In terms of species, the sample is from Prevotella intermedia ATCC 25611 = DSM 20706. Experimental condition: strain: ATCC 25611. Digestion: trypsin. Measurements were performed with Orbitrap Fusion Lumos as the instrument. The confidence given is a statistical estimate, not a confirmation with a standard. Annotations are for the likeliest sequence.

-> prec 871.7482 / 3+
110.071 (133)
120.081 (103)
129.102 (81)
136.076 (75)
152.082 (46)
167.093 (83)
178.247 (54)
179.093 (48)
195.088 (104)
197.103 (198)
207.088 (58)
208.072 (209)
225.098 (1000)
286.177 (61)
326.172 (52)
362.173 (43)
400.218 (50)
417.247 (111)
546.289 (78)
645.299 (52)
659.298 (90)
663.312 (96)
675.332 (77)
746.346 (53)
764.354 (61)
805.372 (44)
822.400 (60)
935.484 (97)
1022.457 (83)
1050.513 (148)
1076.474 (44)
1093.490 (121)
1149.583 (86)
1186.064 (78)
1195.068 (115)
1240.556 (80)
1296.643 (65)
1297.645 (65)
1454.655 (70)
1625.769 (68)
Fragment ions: no ion series assigned
Shortlist: unknown
Neutral mass: 2612.223 Da